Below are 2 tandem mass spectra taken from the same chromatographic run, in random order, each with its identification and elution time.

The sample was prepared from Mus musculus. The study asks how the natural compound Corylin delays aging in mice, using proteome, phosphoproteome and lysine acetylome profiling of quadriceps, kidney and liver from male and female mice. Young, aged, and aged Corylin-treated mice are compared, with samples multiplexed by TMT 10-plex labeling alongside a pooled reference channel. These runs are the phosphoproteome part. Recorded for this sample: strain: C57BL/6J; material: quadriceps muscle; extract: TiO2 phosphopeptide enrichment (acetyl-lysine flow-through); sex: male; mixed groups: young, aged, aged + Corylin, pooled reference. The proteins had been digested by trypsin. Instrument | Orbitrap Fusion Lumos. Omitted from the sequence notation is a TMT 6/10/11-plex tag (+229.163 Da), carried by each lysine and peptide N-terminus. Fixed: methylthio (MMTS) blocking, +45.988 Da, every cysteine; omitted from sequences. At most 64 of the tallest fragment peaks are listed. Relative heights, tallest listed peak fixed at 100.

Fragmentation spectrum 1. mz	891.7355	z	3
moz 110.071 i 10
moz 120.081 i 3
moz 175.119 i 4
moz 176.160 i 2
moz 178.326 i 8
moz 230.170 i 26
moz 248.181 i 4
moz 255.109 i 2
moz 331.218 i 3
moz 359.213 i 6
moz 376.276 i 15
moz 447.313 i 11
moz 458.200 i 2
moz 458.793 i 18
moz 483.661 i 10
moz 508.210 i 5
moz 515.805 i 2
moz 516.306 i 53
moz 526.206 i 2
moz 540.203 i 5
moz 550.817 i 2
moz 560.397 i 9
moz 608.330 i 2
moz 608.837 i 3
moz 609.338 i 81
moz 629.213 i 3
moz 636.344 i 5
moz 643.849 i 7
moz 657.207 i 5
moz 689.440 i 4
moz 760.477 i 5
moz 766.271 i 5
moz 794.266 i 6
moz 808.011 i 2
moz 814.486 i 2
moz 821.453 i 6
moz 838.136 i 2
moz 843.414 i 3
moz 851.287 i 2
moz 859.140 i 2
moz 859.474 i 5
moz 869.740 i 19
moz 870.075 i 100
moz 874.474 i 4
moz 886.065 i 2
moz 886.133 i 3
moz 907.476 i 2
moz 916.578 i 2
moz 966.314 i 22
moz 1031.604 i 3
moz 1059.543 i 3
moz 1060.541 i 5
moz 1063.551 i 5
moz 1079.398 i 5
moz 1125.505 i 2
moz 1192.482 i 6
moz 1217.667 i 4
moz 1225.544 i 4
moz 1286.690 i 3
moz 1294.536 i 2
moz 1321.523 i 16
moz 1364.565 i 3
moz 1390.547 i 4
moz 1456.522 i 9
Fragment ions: y1 376.276, y2 447.313, y3 560.397, b1 359.213, b2 508.210, b3 657.207, b4 794.266, b5 851.287, b6 966.314, b6(2+) 483.661, b7 1079.398, b7(2+) 540.203, b8 1192.482, b9 1321.523, a1 331.218, a3 629.213, a4 766.271, int. ADDR 458.200, immonium H 110.071, intact tag 230.170
Best candidate: ECCHGDLLECADDRADLAK, probability 90%
RT: 62.3 min

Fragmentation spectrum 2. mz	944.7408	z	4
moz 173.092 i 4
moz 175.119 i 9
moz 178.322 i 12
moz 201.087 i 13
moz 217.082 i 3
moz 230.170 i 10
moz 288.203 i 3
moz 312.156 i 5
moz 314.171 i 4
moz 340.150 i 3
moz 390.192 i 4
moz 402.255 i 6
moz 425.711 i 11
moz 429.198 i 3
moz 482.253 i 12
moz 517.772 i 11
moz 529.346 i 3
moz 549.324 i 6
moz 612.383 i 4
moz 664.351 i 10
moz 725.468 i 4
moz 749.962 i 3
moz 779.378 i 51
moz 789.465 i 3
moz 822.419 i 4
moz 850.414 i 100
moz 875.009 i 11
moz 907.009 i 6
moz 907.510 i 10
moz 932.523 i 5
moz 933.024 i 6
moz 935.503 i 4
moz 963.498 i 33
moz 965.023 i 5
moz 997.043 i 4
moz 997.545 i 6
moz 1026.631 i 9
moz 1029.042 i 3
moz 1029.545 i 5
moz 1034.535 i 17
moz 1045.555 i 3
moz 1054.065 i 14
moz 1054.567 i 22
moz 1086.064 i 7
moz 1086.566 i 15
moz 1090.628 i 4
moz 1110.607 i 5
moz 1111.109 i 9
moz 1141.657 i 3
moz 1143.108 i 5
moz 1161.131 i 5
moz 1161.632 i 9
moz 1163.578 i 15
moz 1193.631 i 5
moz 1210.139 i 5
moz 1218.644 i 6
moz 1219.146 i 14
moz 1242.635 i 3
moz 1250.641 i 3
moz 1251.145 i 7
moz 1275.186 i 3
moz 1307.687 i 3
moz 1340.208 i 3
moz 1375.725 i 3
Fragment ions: y1 175.119, y2 288.203, y4 529.346, y6 789.465, y9 1090.628, y13(2+) 907.009, y15(2+) 1029.042, y16(2+) 1086.064, y19(2+) 1250.641, b2 402.255, b3 549.324, b4 664.351, b5 779.378, b6 850.414, b7 963.498, b8 1034.535, b9 1163.578, y5-CH4SO 612.383, y6-CH4SO 725.468, y9-CH4SO 1026.631, y10-CH4SO 1141.657, y13-CH4SO(2+) 875.009, y15-CH4SO(2+) 997.043, y16-CH4SO(2+) 1054.065, y19-CH4SO(2+) 1218.644, a6 822.419, a7 935.503, int. AE-CO 173.092, int. AE 201.087, int. DT 217.082, int. IAE 314.171, int. AELD 429.198, intact tag 230.170, y13(2+) 13C 907.510, y15-CH4SO(2+) 13C 997.545, y15(2+) 13C 1029.545, y16-CH4SO(2+) 13C 1054.567, y16(2+) 13C 1086.566, y19-CH4SO(2+) 13C 1219.146, y19(2+) 13C 1251.145
Best candidate: TAFDDAIAELDTLNEDSYKDSTLIM[Oxidation]QLLR, probability 99%
RT: 87.0 min